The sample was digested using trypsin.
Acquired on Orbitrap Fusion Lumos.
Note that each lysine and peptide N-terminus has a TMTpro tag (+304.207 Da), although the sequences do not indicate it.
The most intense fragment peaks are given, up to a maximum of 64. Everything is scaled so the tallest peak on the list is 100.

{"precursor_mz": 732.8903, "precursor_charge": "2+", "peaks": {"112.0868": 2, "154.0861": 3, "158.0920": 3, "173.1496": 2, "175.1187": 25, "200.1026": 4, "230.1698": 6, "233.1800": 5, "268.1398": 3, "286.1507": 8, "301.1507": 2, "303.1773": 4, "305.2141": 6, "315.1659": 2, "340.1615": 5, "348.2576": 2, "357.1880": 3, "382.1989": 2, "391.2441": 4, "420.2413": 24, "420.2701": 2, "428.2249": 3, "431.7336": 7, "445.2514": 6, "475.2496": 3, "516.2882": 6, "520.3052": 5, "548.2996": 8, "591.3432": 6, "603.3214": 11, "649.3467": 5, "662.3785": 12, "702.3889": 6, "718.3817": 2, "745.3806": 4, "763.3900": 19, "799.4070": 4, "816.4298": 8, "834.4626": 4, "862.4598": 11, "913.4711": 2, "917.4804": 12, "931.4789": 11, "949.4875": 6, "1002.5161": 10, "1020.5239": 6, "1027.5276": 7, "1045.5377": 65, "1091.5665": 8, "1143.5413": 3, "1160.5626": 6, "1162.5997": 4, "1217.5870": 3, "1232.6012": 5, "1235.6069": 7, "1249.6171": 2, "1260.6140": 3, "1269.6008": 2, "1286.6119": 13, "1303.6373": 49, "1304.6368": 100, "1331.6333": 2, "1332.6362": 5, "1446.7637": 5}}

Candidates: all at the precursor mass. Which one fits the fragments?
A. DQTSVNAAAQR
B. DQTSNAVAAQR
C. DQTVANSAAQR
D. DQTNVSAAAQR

D fits best. Counting the matched b and y ions gives 14 for A, 12 for B, 12 for C and 18 for D.

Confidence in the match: 99%
Peak annotations: {"112.09": "imm. R-17", "158.09": "y1-17", "175.12": "y1", "200.10": "internal AQ", "286.15": "y2-17", "301.15": "internal NVS", "303.18": "y2", "305.21": "intact tag", "315.17": "internal TNV", "357.19": "y3-17", "420.24": "b1", "428.22": "y4-17", "445.25": "y4", "516.29": "y5", "520.31": "a2", "548.30": "b2", "603.32": "y6", "649.35": "b3", "702.39": "y7", "745.38": "b4-18", "763.39": "b4", "799.41": "y8-17", "816.43": "y8", "834.46": "a5", "862.46": "b5", "917.48": "y9", "931.48": "b6-18", "949.49": "b6", "1002.52": "b7-18", "1020.52": "b7", "1027.53": "y10-18", "1045.54": "y10", "1091.57": "b8", "1162.60": "b9"}